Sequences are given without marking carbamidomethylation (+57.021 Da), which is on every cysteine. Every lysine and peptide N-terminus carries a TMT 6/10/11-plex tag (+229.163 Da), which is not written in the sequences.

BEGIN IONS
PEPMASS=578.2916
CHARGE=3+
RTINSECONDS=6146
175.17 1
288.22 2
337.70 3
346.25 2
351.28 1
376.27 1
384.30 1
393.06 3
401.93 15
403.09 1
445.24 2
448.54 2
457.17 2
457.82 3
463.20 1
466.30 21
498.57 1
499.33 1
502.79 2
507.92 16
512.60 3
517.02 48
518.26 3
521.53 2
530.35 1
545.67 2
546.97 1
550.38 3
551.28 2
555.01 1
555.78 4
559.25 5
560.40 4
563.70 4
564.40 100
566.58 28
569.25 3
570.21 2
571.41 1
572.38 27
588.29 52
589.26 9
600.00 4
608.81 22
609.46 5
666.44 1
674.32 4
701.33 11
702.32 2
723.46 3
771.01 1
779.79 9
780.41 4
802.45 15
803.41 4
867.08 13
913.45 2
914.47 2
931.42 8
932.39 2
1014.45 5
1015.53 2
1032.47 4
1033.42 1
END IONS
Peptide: SGANDQETLADNIR (99%)
Mass error: -3.5 ppm; Explained intensity: 75%; Cleavages seen: 8 of 13; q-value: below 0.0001; Source protein: 2-Hydroxyacid oxidase 1 (Hao1, B0BNF9); Position in protein: 29-42
Ion assignments: [(564.40, "b9-H2O^2+"), (588.29, "y5"), (517.02, "b8^2+"), (572.38, "precursor-H2O^3+"), (608.81, "b10^2+"), (466.30, "b7^2+ or y8^2+"), (507.92, "b8-H2O^2+"), (802.45, "y7 or b6"), (401.93, "y7^2+"), (701.33, "y6"), (779.79, "b13^2+"), (589.26, "y5 13C"), (931.42, "y8 or b7"), (559.25, "b4"), (1014.45, "b8-H2O"), (674.32, "b5"), (1032.47, "b8"), (723.46, "b12^2+"), (288.22, "y2"), (702.32, "y6 13C"), (346.25, "a2"), (1015.53, "b8-H2O 13C"), (1033.42, "b8 13C")]

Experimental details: Source species: Rattus norvegicus. Proteins were digested with trypsin. The instrument was Orbitrap Fusion Lumos, and the fragmentation method was CID. MS2 resolution: low (0.5 m/z tolerance).